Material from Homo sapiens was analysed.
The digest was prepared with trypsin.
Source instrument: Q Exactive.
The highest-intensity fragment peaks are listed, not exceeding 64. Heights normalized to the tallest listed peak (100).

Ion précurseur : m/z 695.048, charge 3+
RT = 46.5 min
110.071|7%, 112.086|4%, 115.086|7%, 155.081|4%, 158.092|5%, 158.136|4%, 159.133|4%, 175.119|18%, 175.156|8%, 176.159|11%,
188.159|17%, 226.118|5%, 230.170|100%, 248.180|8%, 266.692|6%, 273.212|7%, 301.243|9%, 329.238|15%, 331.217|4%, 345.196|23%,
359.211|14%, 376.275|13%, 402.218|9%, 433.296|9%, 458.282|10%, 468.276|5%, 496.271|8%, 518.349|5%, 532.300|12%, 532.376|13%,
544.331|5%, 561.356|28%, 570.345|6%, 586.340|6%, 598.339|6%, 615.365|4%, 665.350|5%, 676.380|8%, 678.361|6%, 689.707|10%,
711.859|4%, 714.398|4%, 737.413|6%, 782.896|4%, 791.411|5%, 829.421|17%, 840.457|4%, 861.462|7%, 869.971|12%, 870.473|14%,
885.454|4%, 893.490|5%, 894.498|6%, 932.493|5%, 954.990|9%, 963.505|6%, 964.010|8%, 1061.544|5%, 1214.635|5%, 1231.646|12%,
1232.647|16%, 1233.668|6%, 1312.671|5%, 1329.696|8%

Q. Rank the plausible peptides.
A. (tmt)-DGPVRPQNAEEEK(tmt)R (firm)

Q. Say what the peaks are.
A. immonium R-NH3 (112.086), y1-NH3 (158.092), y1 (175.119), whole tag (230.170), y2^2 (266.692), b1 (345.196), b2 (402.218), y2 (532.376), a4 (570.345), b4 (598.339), y9^2 (665.350), b11^2 (711.859), b5-NH3 (737.413), y13-NH3^2 (861.462), y13^2 (869.971), y13^2 iso1 (870.473), y8-H2O (1214.635), y8 (1232.647), y9-NH3 (1312.671), y9 (1329.696)